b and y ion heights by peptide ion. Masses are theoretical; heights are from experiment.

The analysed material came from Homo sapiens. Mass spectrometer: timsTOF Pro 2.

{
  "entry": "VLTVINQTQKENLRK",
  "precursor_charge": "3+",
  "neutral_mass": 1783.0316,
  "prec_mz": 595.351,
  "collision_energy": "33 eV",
  "mz": [213.16, 314.21, 330.20, 416.30, 508.80, 530.34, 572.83, 629.85, 640.40, 659.38, 686.39, 735.92, 786.45, 787.48, 842.99, 915.54, 1016.58, 1144.64, 1258.69, 1371.77],
  "intensity": [43, 10, 86, 60, 26, 61, 48, 92, 26, 27, 89, 99, 100, 32, 81, 28, 32, 31, 30, 23],
  "annotation": ["b2", "b3", "y5²⁺", "y3", "y8²⁺", "y4", "y9²⁺", "y10²⁺", "b6", "y5", "y11²⁺", "y12²⁺", "y13²⁺", "y6", "y14²⁺", "y7", "y8", "y9", "y10", "y11"]
}

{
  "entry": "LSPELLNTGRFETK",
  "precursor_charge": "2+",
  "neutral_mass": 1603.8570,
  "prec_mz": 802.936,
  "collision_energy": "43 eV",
  "mz": [248.16, 427.22, 524.27, 540.30, 653.39, 680.37, 737.39, 838.44, 952.48, 1065.57, 1081.60, 1178.65, 1228.67, 1307.70, 1357.71, 1404.75],
  "intensity": [88, 80, 74, 86, 61, 100, 87, 46, 100, 42, 63, 75, 62, 29, 40, 61],
  "annotation": ["y2", "b4", "y4", "b5", "b6", "y5", "y6", "y7", "y8", "y9", "b10", "y10", "b11", "y11", "b12", "y12"]
}

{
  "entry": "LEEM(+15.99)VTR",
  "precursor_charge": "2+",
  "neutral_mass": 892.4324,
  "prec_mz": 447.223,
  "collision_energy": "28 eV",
  "mz": [243.13, 276.17, 372.18, 375.24, 522.27, 651.31, 780.36],
  "intensity": [43, 39, 48, 38, 47, 100, 53],
  "annotation": ["b2", "y2", "b3", "y3", "y4", "y5", "y6"]
}

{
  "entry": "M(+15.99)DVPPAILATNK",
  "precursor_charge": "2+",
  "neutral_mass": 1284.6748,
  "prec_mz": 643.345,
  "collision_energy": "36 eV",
  "mz": [263.07, 362.14, 827.50, 924.55, 1023.62],
  "intensity": [81, 71, 83, 100, 67],
  "annotation": ["b2", "b3", "y8", "y9", "y10"]
}

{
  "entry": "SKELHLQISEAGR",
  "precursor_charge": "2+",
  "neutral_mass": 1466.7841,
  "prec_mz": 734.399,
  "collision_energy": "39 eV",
  "mz": [519.25, 595.32, 632.34, 708.40, 760.39, 873.48, 1010.54, 1293.68],
  "intensity": [100, 50, 64, 90, 74, 59, 23, 78],
  "annotation": ["y5", "b5", "y6", "b6", "y7", "y8", "y9", "b12"]
}

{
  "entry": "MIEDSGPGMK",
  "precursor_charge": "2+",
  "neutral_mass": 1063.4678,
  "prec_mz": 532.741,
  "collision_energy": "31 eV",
  "mz": [278.15, 335.17, 432.23, 489.20, 489.25, 576.28, 691.31, 787.33, 820.35, 918.37, 933.43],
  "intensity": [46, 50, 68, 59, 72, 66, 79, 44, 100, 52, 30],
  "annotation": ["y2", "y3", "y4", "b4", "y5", "y6", "y7", "b8", "y8", "b9", "y9"]
}

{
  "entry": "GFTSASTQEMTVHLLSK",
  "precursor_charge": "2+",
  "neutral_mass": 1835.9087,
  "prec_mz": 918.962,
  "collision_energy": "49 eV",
  "mz": [460.31, 652.29, 696.44, 797.49, 928.53, 1057.57, 1373.71, 1444.75],
  "intensity": [65, 26, 23, 100, 55, 49, 24, 59],
  "annotation": ["y4", "b7", "y6", "y7", "y8", "y9", "y12", "y13"]
}

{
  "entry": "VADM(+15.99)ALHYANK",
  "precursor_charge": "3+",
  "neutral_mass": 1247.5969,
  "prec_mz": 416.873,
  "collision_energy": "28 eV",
  "mz": [261.16, 332.19, 495.26, 504.21, 539.75, 575.27, 617.30, 632.32, 745.40, 754.36, 816.44, 963.47],
  "intensity": [43, 46, 14, 25, 100, 52, 34, 37, 45, 8, 40, 38],
  "annotation": ["y2", "y3", "y4", "b5", "y9²⁺", "y10²⁺", "b6", "y5", "y6", "b7", "y7", "y8"]
}

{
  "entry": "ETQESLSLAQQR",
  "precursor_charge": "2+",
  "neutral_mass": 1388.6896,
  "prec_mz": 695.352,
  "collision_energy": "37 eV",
  "mz": [359.16, 431.24, 502.27, 575.23, 615.36, 702.39, 815.47, 902.51, 1031.55, 1159.61],
  "intensity": [63, 100, 80, 53, 45, 80, 10, 52, 69, 49],
  "annotation": ["b3", "y3", "y4", "b5", "y5", "y6", "y7", "y8", "y9", "y10"]
}

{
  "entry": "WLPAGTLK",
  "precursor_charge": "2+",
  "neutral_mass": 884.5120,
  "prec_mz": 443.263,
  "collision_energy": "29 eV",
  "mz": [260.20, 300.17, 418.27, 489.30, 586.36, 626.33, 699.44],
  "intensity": [49, 69, 43, 33, 100, 22, 46],
  "annotation": ["y2", "b2", "y4", "y5", "y6", "b6", "y7"]
}